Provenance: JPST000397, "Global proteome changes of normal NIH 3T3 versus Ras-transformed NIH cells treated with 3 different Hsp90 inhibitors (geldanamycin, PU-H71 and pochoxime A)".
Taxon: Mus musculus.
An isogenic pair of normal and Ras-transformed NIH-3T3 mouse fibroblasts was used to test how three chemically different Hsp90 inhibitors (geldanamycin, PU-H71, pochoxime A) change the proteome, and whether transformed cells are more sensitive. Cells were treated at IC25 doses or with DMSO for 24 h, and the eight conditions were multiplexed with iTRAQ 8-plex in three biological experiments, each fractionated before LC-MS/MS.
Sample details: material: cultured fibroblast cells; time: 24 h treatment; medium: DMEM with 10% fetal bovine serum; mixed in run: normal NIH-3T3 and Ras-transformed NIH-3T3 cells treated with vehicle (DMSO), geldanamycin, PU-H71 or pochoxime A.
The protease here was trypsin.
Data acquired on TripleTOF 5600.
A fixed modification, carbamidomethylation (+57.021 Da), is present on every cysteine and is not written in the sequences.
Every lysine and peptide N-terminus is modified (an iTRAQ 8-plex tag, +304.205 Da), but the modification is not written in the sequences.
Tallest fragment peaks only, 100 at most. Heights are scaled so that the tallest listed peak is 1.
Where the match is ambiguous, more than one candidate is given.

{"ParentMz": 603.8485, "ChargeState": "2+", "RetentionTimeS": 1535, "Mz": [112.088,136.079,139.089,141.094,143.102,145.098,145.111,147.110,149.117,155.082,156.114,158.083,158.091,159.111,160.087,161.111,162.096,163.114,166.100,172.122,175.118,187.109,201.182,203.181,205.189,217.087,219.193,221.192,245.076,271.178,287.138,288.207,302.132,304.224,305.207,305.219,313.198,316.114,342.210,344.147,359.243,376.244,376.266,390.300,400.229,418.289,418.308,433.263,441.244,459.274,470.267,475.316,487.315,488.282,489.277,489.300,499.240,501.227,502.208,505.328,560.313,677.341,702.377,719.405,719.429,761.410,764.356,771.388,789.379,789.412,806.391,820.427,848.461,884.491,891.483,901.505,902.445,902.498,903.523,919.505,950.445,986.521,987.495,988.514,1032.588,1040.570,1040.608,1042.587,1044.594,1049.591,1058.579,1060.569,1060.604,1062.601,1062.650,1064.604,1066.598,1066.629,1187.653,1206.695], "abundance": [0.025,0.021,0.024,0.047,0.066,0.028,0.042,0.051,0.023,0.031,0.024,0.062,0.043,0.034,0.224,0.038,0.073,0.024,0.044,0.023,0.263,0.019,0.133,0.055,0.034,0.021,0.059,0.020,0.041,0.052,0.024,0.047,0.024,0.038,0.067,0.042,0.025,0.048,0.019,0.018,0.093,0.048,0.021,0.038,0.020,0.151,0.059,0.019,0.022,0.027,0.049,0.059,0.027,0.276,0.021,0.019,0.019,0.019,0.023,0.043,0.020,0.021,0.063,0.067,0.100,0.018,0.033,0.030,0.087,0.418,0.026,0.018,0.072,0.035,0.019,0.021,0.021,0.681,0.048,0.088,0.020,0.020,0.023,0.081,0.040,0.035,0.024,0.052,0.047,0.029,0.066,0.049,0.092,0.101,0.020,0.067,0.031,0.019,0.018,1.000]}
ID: ISVDEALR
Assignment confidence: 0.99
Modifications: only the fixed ones
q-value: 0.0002
Source protein: Mitogen-activated protein kinase 9 (Mapk9, Q9WTU6)
Protein positions: 310-317
Organism: Mus musculus
Neutral mass: 1205.682 Da
Assigned peaks: y1 = 175.12; y2 = 288.21; y3 = 359.24; y4 = 488.28; y6 = 702.38; y7 = 789.41; b1 = 418.29; b2 = 505.33; b4 = 719.43; b5 = 848.46; b6 = 919.51; b7 = 1032.59; y1-17 = 158.09; y2-17 = 271.18; y3-17 = 342.21; y4-18 = 470.27; y7-18 = 771.39; b2-18 = 487.32; b6-18 = 901.51; a1 = 390.30; prec = 1206.70; internal SVD = 302.13; internal DEA = 316.11; internal VDE = 344.15; Imm-R-17 = 112.09